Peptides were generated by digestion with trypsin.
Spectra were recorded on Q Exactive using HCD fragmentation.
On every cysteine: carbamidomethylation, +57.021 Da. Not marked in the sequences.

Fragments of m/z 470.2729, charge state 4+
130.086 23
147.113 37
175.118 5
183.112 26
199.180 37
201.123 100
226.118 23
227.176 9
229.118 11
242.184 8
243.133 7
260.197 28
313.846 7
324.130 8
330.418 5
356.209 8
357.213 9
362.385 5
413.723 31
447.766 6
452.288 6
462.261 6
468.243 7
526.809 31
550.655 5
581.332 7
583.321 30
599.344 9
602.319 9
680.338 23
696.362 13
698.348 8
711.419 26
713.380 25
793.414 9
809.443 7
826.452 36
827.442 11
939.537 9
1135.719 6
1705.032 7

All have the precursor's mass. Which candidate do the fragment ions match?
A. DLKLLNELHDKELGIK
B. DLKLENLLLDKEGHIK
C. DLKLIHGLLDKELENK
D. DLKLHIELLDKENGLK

Final answer: B, DLKLENLLLDKEGHIK. The b and y ions that match come to 9 for A, 15 for B, 4 for C and 5 for D.

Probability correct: 99%
Peak annotations: 130.086 y1-NH3 | 147.113 y1 | 199.180 int LL-CO | 201.123 a2 | 227.176 int LL | 229.118 b2 | 242.184 y2-H2O | 243.133 int LE | 260.197 y2 | 313.846 y8^3 | 324.130 int EGH | 356.209 y6^2 | 357.213 b3 | 413.723 y7^2 | 452.288 b4-H2O | 526.809 y9^2 | 550.655 y14^3 | 581.332 b5-H2O | 583.321 y5 | 599.344 b5 | 696.362 b6-NH3 | 711.419 y6 | 713.380 b6 | 809.443 b7-NH3 | 826.452 b7 | 939.537 b8